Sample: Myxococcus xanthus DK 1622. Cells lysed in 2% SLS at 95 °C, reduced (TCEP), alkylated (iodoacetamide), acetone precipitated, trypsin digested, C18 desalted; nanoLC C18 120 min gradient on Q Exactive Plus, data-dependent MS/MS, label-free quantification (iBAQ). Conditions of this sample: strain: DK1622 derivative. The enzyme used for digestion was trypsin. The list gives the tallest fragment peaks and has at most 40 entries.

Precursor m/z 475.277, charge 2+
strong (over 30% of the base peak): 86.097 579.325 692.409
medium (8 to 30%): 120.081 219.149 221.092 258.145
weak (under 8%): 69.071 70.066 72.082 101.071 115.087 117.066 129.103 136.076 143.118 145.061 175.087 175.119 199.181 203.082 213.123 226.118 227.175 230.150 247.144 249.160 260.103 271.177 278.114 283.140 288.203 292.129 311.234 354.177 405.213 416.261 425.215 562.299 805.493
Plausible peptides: {"SGIIYQLR": "confident, 99%"}
Modifications: none
Molecular formula: C43H72N12O12
Calculated mass: 948.5393 Da
Matched intensity: 73%
Backbone bonds with an ion: 6 of 7
Protein match: Peptidase, M16 (Pitrilysin) family (MXAN_1624, Q1DBU7)
Protein positions: 403-410
Peak labels: y1 (175.12) | y2 (288.20) | y3 (416.26) | y4 (579.33) | y5 (692.41) | y6 (805.49) | b2 (145.06) | b3 (258.15) | y2-NH3 (271.18) | y4-NH3 (562.30) | a2 (117.07) | a3 (230.15) | internal II-CO (199.18) | internal II (227.18) | internal YQ (292.13) | internal IYQ (405.21) | imm L/I (86.10) | imm Q (101.07) | imm Y (136.08)